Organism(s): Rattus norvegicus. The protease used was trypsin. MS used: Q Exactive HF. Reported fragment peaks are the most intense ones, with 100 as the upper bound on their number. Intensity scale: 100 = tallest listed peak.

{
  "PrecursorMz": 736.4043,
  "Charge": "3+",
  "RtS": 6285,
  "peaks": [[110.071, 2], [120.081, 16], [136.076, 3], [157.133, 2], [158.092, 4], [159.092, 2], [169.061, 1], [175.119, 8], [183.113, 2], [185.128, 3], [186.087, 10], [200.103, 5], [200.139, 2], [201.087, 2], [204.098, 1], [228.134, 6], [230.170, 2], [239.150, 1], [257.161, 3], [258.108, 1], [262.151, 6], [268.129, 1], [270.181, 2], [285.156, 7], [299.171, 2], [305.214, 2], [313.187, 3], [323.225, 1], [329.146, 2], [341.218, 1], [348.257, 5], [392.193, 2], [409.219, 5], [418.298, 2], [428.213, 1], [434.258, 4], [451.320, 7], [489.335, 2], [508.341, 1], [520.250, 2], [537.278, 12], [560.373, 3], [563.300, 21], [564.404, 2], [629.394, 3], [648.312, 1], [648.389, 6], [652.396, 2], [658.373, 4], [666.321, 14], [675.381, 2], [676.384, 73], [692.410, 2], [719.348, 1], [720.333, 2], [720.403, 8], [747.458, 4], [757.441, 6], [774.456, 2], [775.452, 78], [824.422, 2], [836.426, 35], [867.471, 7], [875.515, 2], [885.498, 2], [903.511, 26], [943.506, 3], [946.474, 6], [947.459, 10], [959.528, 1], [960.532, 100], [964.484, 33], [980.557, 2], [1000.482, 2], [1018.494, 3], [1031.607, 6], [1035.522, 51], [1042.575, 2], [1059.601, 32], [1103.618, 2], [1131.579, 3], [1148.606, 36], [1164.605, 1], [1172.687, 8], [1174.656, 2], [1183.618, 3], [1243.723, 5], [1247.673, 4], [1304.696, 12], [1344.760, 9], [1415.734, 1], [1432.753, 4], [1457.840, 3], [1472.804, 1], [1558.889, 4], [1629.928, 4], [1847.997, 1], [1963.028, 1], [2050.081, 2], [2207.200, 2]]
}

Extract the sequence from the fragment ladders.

The precursor's neutral mass is 2206.191 Da, given m/z 736.4043 and charge 3+.

y series read C-terminus first; origin at water plus a proton (19.018):
y1 175.119: +156.101 = R
y2 262.151: +87.032 = S
y3 409.219: +147.068 = F
y4 537.278: +128.059 = Q
y5 666.321: +129.043 = E
y7 836.426: +170.105 = a gap that may be A + V, or G + L/I (this step gives no order)
y8 964.484: +128.058 = Q
y9 1035.522: +71.038 = A
y10 1148.606: +113.084 = L/I
y11 1247.673: +99.067 = V
y12 1304.696: +57.023 = G
y13 1432.753: +128.057 = Q
Intact peptide (MH+) less the final y ion: 774.45 = an unread stretch

Starting from a proton (1.007), the b series reads from the N-terminus:
b1 434.258: +433.251 = E with the terminal +304.21
b2 563.300: +129.042 = E
b3 676.384: +113.084 = L/I
b4 775.452: +99.068 = V
b5 903.511: +128.059 = Q
b6 960.532: +57.021 = G
b7 1059.601: +99.069 = V
b8 1172.687: +113.086 = L/I
b9 1243.723: +71.036 = A

So far the sequence reads [TMTpro]-EELVQGVLAQ[gap 170.105]EQFSR, with masses in place of the unread parts. L = Leu or Ile.

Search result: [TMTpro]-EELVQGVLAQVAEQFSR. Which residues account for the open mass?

Gap 170.105 -> VA (170.106)
Total: 2206.192 Da calculated, 2206.191 Da from the precursor.

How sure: 99%
Explained peaks: 120.081 = imm F; 157.133 = internal-LA-CO; 158.092 = y1-NH3; 175.119 = y1; 185.128 = internal-LA; 186.087 = internal-QG; 200.103 = internal-AQ; 200.139 = internal-VQ-CO; 201.087 = internal-AE; 228.134 = internal-VQ; 258.108 = internal-EQ; 262.151 = y2; 270.181 = internal-GVL; 285.156 = internal-VQG; 299.171 = internal-AQV; 305.214 = cleaved tag; 313.187 = internal-LAQ; 329.146 = internal-AEQ; 341.218 = internal-LVQ; 392.193 = y3-NH3; 409.219 = y3; 428.213 = internal-QVAE; 434.258 = b1; 520.250 = y4-NH3; 537.278 = y4; 563.300 = b2; 648.312 = y5-H2O; 648.389 = a3; 658.373 = b3-H2O; 666.321 = y5; 676.384 = b3; 719.348 = y6-H2O; 720.333 = y6-NH3; 747.458 = a4; 757.441 = b4-H2O; 775.452 = b4; 836.426 = y7; 875.515 = a5; 885.498 = b5-H2O; 903.511 = b5; 943.506 = b6-NH3; 946.474 = y8-H2O; 947.459 = y8-NH3; 960.532 = b6; 964.484 = y8; 1018.494 = y9-NH3; 1031.607 = a7; 1035.522 = y9; 1042.575 = b7-NH3; 1059.601 = b7; 1131.579 = y10-NH3; 1148.606 = y10; 1172.687 = b8; 1243.723 = b9; 1247.673 = y11; 1304.696 = y12; 1415.734 = y13-NH3; 1432.753 = y13; 2207.200 = precursor